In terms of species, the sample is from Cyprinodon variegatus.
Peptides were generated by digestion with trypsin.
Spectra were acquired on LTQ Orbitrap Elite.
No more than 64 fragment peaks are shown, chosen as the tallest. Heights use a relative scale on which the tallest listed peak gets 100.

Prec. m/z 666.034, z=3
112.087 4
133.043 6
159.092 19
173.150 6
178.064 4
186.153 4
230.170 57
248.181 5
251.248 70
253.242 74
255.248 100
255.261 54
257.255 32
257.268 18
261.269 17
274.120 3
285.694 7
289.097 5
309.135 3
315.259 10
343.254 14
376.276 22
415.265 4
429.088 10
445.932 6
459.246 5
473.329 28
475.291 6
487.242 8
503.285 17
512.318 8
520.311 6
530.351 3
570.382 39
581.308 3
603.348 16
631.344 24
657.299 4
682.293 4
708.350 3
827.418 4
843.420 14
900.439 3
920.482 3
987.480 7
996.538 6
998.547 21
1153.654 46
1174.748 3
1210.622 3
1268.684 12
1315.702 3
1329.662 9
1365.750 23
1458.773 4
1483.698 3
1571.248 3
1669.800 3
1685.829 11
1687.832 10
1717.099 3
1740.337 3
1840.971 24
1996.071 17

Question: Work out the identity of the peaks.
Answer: Imm-R-NH3 112.087, Imm-C(cam) 133.043, Imm-W 159.092, cleaved tag 230.170, y3++ 285.694, a1 315.259, b1 343.254, y1 376.276, y2 473.329, a2 475.291, internal GSWR 487.242, b2 503.285, y3 570.382, a3 603.348, b3 631.344, y12++ 827.418, b5 843.420, b6 900.439, b7 987.480, prec++ 998.547, y8 1153.654, y9 1268.684, b9 1329.662, y10 1365.750

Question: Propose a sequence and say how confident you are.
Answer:
1. [+229.1629]-LC[+57.0215]QPN[+0.9840]GSWRPPPK[+229.1629] (0.99)

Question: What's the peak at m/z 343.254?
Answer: The annotation at m/z 343.254 is b1, which stands for the first residue (L), charge 1+.

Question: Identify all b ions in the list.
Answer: b1, b2, b3, b5, b6, b7 and b9.